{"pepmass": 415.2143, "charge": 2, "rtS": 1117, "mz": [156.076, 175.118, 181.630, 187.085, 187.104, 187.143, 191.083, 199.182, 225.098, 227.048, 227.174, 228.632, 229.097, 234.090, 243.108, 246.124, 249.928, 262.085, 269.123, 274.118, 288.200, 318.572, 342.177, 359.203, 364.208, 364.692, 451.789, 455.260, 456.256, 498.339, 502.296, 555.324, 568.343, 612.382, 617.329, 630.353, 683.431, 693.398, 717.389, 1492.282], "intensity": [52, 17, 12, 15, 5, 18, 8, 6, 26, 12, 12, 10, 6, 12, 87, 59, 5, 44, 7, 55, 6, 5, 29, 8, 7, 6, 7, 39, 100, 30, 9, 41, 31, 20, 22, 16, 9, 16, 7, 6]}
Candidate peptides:
1. TC[+57.0215]ILVSH 99%
Modifications: carbamidomethylation on C2; Molecular formula: C35H60N10O11S; Calculated mass: 828.4164 Da; Precursor error: -2.8 ppm; Explained intensity: 37%; Bond coverage: 6 of 6; Source protein: ATP-dependent bile acid permease (YBT1, P32386); Species: Saccharomyces cerevisiae; Specificity: one end was not made by the enzyme
Ions assigned: 156.076 (y1), 225.098 (y2-H2O), 234.090 (a2), 243.108 (y2), 262.085 (b2), 342.177 (y3), 364.692 (y6 2+), 455.260 (y4), 568.343 (y5)

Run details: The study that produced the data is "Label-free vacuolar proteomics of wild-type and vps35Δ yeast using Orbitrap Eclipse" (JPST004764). In terms of species, the sample is from Saccharomyces cerevisiae. Sample conditions: strain: BY4741; material: isolated vacuoles; genotype: wild type; time: stationary phase. The proteins underwent trypsin digestion. Acquired on Orbitrap Eclipse with HCD.